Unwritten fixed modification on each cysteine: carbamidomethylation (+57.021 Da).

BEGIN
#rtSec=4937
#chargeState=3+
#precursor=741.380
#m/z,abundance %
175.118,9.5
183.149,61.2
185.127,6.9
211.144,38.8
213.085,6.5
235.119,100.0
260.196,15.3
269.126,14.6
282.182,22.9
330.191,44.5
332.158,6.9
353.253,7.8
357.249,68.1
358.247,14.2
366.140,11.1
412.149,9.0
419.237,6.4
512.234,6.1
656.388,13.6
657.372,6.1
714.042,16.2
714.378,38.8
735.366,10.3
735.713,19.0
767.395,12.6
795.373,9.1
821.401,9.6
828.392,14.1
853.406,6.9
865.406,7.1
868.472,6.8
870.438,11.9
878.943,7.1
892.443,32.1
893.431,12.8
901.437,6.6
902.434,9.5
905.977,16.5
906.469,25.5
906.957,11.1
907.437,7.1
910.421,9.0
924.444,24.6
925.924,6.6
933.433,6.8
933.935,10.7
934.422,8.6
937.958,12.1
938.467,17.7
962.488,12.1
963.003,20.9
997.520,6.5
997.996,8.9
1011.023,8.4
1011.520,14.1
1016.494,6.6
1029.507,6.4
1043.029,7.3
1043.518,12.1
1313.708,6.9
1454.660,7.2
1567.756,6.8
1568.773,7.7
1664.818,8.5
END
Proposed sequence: HPLAVDM[Oxidation]EFAARPDGLEPLK - probable
Mods: oxidation on M7; Molecular formula: C99H156N26O30S; Theoretical neutral mass: 2221.1201 Da; Explained intensity: 43%; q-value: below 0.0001; From protein: Substrate-binding region of ABC-type glycine betaine transport system: QATfamily (Rmet_0800, Q1LQ90); Position in protein: 177-196; Taxon: Cupriavidus metallidurans; Order taken from the database: V5-E8, F9-R12, P13-D14, G15-E17, L19-K20
Fragment assignments:
| m/z | ion |
|---|---|
| 260.196 | y2 |
| 357.249 | y3 |
| 656.388 | y6 |
| 868.472 | y8 |
| 1313.708 | y12 |
| 657.372 | y12^2+ |
| 902.434 | y16^2+ |
| 937.958 | y17^2+ |
| 1043.029 | y19^2+ |
| 235.119 | b2 |
| 419.237 | b4 |
| 933.433 | b17^2+ |
| 893.431 | y16-H2O^2+ |
| 1011.023 | y19-CH4SO^2+ |
| 330.191 | b3-H2O |
| 924.444 | b17-H2O^2+ |
| 1029.507 | b19-H2O^2+ |
| 735.366 | p-H2O^3+ |
| 735.713 | p-NH3^3+ |
| 512.234 | internal PDGLE |
| 933.935 | b17^2+ 13C |
| 938.467 | y17^2+ 13C |
| 1011.520 | y19-CH4SO^2+ 13C |

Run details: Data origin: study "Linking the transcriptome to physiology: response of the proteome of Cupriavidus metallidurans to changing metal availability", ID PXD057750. Taxonomy: Cupriavidus metallidurans CH34. Sample details: medium: Tris-buffered mineral salt medium with sodium gluconate. The proteins were cleaved with trypsin. Acquired on Orbitrap Exploris 480 with HCD.